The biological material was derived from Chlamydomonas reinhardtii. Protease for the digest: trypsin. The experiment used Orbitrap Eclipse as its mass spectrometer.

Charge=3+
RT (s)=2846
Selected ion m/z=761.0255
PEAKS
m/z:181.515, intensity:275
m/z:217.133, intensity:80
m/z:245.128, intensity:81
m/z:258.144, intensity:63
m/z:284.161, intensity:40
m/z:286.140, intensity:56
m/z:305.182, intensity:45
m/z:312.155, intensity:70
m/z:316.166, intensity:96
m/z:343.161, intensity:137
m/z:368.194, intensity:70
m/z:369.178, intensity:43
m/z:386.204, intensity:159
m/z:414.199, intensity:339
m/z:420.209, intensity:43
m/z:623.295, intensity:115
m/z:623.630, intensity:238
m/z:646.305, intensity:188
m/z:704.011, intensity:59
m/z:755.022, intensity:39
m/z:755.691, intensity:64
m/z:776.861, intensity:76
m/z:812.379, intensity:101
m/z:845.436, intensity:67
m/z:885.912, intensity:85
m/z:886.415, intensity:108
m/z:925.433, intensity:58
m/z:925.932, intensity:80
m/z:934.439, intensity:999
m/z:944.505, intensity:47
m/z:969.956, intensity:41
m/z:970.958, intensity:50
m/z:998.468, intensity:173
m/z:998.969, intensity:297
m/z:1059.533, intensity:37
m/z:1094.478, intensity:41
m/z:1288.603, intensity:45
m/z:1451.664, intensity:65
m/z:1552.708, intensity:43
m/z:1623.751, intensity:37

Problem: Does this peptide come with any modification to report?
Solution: No reportable modification.

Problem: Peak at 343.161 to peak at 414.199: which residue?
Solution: Delta = 71.038; match: alanine (A) (residue mass 71.037).

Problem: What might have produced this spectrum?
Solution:
- DGLGAPFATYNDDVAKPEDASK | confident

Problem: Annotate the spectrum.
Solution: {"y3": 305.18, "y4": 420.21, "y6": 646.31, "y8": 845.44, "y9": 944.51, "y10": 1059.53, "y12": 1288.60, "y13": 1451.66, "y14": 1552.71, "y14^2+": 776.86, "y15": 1623.75, "y15^2+": 812.38, "y16^2+": 885.91, "y17^2+": 934.44, "y18^2+": 969.96, "y19^2+": 998.47, "b3": 286.14, "b4": 343.16, "b5": 414.20, "y17-18^2+": 925.43, "y17-17^2+": 925.93, "a3": 258.14, "a5": 386.20, "prec-18^3+": 755.02, "internal-PF-28": 217.13, "internal-PF": 245.13, "internal-APF": 316.17, "y16^2+ 13C": 886.42, "y19^2+ 13C": 998.97}

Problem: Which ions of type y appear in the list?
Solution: y3, y4, y6, y8, y9, y10, y12, y13, y14, y15, y16, y17, y18 and y19.

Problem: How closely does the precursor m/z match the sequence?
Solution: The error is 0.0 ppm, given a calculated m/z of 761.0255.

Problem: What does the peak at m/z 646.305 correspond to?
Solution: m/z 646.305, ion y6, the last 6 residues (PEDASK), charge 1+.